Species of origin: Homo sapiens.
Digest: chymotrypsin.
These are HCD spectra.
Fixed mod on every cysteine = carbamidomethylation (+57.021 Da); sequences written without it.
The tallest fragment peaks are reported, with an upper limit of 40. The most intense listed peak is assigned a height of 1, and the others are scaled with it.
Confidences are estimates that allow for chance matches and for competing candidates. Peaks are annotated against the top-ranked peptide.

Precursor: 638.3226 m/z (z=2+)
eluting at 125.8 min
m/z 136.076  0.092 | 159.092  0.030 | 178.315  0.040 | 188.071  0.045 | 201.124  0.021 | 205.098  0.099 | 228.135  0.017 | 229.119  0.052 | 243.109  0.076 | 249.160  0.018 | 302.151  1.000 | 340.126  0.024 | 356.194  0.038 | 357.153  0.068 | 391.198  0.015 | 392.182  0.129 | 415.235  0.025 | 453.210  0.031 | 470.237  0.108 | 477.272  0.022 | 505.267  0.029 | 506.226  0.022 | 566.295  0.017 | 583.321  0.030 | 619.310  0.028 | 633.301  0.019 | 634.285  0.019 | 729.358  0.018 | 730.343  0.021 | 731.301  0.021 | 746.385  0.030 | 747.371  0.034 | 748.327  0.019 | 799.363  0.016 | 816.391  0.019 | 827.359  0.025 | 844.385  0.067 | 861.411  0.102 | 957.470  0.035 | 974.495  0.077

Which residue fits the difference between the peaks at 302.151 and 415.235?
The difference is 113.084, which corresponds to leucine or isoleucine (L/I), residue mass 113.084.

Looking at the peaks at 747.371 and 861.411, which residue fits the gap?
The gap equals 114.040 and corresponds to asparagine (N), which has a residue mass of 114.043.

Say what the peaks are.
ion	m/z
y1	205.098
y2	302.151
y3	415.235
b2	229.119
b3	392.182
b4	505.267
b5	619.310
b6	747.371
b7	861.411
b8	974.495
b6-H2O	729.358
b6-NH3	730.343
b7-NH3	844.385
b8-NH3	957.470
a2	201.124
a4	477.272
int IN	228.135
int NQ	243.109
int INQ	356.194
int NQN	357.153
int YIN	391.198
int INQN	470.237
int DYIN	506.226
immonium Y	136.076
immonium W	159.092

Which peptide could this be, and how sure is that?
- IDYINQNLPW - 0.99